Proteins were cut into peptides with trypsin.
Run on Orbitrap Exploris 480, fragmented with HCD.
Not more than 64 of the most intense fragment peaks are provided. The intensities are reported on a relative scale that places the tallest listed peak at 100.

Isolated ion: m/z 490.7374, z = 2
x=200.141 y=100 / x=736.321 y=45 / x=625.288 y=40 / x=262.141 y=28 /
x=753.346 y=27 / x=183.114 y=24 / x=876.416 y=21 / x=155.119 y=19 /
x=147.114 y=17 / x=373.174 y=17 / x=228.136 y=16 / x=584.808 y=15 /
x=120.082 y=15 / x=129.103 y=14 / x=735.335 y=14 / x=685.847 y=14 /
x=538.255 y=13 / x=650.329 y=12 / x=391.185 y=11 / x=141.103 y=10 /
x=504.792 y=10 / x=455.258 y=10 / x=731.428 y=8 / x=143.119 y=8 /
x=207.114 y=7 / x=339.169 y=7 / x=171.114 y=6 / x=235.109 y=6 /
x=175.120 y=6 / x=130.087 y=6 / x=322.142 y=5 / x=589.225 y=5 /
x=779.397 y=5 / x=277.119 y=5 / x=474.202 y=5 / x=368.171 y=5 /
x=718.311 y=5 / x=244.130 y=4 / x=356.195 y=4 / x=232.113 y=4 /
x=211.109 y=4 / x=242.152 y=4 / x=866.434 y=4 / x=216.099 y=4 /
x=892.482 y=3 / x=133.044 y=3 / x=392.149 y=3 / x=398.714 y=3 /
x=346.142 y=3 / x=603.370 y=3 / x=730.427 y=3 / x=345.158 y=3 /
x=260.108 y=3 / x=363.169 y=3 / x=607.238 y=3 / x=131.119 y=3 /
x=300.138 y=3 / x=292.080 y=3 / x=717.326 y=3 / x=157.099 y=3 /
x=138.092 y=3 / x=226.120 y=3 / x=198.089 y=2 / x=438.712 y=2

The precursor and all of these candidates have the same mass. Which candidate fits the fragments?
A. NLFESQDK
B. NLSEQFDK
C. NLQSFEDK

Choose C, NLQSFEDK. A count of matched b and y ions gives 5 for A, 5 for B and 9 for C.

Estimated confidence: 99%
Assigned peaks: imm F = 120.082; y1-H2O = 129.103; y1-NH3 = 130.087; y1 = 147.114; int. QS-H2O = 198.089; a2 = 200.141; int. SF-CO = 207.114; b2-NH3 = 211.109; int. QS = 216.099; b2 = 228.136; int. SF = 235.109; int. LQ = 242.152; y2-H2O = 244.130; y2 = 262.141; int. FE = 277.119; b3-NH3 = 339.169; int. QSF-H2O = 345.158; b3 = 356.195; int. QSF = 363.169; y6-H2O++ = 368.171; y3-H2O = 373.174; y3 = 391.185; int. FED = 392.149; y4 = 538.255; y5 = 625.288; y6-H2O = 735.335; y6-NH3 = 736.321; y6 = 753.346; y7 = 866.434